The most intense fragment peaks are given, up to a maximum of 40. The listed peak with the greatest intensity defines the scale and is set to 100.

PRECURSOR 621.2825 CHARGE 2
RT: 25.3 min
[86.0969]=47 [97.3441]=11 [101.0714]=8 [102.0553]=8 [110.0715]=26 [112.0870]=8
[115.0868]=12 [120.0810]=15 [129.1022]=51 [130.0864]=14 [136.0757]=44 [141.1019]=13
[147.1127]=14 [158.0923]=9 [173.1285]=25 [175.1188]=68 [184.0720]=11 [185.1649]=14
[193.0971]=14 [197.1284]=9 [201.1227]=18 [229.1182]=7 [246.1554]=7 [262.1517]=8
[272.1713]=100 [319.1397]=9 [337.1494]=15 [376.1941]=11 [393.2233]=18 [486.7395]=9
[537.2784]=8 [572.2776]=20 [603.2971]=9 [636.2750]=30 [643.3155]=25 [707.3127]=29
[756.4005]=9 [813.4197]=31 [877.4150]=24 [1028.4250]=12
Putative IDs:
  GSGYGLAGM[+15.9949]QER - 0.90
Mods: oxidation on M9; Molecular formula: C50H80N16O19S; Calculated mass: 1240.5506 Da; Precursor mass error: -0.2 ppm; Explained intensity: 45%; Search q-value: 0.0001; Observed mass: 1240.550 Da; Order taken from the database: G1-Y4, G5-L6, G8-E11
Fragment annotation: {"175.1188": "y1+", "86.0969": "L/I immonium", "136.0757": "Y immonium", "813.4197": "y8-CH4SO+", "636.2750": "y5+", "707.3127": "y6+", "643.3155": "y6-CH4SO+", "877.4150": "y8+", "572.2776": "y5-CH4SO+", "184.0720": "b3-H2O+", "756.4005": "y7-CH4SO+", "158.0923": "y1-NH3+", "101.0714": "Q immonium", "102.0553": "E immonium", "112.0870": "R-NH3 immonium"}

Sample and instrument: This one is from Moorella thermoacetica ATCC 39073. The sample: strain: ATCC 39073; material: spores; treatment: sporulation at 55 °C; medium: meat liver agar; extract: total spore protein extract. Cleaved with trypsin. For these measurements the instrument was Exactive Plus and fragmentation was done by HCD.